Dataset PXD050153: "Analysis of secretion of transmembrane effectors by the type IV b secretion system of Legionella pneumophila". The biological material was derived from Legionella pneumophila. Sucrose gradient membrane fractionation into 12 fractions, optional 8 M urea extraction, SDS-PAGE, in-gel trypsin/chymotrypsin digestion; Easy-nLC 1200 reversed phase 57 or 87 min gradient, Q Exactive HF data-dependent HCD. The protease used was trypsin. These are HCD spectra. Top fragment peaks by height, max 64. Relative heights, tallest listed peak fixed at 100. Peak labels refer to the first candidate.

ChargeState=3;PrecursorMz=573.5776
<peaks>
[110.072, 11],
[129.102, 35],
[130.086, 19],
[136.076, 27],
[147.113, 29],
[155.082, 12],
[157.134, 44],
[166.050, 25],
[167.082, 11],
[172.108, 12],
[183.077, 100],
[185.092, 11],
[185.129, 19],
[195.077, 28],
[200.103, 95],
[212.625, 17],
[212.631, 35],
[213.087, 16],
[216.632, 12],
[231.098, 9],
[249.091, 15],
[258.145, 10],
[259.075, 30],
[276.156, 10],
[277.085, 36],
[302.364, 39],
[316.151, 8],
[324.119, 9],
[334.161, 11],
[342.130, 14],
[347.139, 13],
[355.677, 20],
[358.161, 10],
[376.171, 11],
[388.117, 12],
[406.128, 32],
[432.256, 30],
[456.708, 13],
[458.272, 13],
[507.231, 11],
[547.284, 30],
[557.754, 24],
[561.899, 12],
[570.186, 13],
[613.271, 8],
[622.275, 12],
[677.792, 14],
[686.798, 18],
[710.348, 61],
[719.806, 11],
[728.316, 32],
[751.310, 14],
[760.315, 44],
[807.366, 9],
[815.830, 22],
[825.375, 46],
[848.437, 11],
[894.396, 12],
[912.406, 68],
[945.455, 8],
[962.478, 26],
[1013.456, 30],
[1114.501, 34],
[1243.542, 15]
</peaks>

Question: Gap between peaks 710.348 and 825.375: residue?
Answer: The gap amounts to 115.027; the matching residue is aspartate (D) at residue mass 115.027.

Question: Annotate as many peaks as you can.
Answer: 147.113 [y1], 276.156 [y2], 432.256 [y3], 216.632 [y3 2+], 547.284 [y4], 710.348 [y5], 355.677 [y5 2+], 825.375 [y6], 912.406 [y7], 456.708 [y7 2+], 1013.456 [y8], 507.231 [y8 2+], 1114.501 [y9], 557.754 [y9 2+], 1243.542 [y10], 622.275 [y10 2+], 686.798 [y11 2+], 760.315 [y12 2+], 200.103 [b2], 347.139 [b3], 129.102 [y1-H2O], 130.086 [y1-NH3], 258.145 [y2-H2O], 807.366 [y6-H2O], 894.396 [y7-H2O], 613.271 [y10-H2O 2+], 677.792 [y11-H2O 2+], 728.316 [y12-CH4SO 2+], 751.310 [y12-H2O 2+], 815.830 [y13-NH3 2+], 183.077 [b2-NH3], 172.108 [a2], 213.087 [int. ET-H2O], 231.098 [int. ET], 249.091 [int. M[Oxidation]E-CO], 259.075 [int. M[Oxidation]E-H2O], 277.085 [int. M[Oxidation]E], 388.117 [int. M[Oxidation]EE-H2O], 406.128 [int. M[Oxidation]EE], 136.076 [Imm-Y]

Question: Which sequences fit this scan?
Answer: {"AQM[Oxidation]EETTSDYDREK": "99%"}

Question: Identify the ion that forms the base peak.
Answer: What appears at m/z 183.077 is b2-NH3, namely the first 2 residues (AQ), charge 1+ after loss of ammonia.

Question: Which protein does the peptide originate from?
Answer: Chaperonin GroEL (groEL, P69050), residues 350 to 363 (shared; other genes: 2).

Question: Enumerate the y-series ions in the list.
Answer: y1, y2, y3, y4, y5, y6, y7, y8, y9, y10, y11 and y12.

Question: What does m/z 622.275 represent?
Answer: m/z: 622.275 | Ion: y10 2+ | Description: the last 10 residues (ETTSDYDREK), charge 2+